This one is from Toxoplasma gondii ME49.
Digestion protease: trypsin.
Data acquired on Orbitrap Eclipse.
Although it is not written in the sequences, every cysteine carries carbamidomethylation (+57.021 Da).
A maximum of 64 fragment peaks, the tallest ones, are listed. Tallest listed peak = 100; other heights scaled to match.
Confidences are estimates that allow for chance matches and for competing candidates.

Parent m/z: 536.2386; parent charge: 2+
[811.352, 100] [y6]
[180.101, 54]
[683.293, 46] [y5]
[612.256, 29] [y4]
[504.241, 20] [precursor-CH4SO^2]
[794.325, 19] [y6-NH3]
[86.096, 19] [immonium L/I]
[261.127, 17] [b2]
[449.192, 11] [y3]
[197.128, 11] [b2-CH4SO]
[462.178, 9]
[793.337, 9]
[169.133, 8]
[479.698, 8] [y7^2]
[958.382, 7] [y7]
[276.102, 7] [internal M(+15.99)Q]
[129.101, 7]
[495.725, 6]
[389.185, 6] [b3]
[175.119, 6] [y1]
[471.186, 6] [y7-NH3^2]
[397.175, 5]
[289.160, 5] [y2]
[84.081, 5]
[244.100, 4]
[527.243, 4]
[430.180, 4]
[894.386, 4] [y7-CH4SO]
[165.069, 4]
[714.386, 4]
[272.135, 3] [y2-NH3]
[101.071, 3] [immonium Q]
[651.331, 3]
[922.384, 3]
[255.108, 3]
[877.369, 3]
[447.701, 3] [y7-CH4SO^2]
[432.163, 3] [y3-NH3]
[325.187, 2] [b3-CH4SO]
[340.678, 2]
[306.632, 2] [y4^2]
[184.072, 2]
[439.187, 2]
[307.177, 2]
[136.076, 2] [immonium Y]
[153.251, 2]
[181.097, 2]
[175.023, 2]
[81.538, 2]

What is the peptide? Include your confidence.
LM(+15.99)QAYCNR [99%]

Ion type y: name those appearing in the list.
y1, y2, y3, y4, y5, y6 and y7.

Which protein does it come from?
Small ubiquitin family modifier, putative (TGME49_266460, A0A125YUS8), residues 40 to 47.

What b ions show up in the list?
b2 and b3.

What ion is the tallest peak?
m/z 811.352: y6, the last 6 residues (QAYCNR), charge 1+.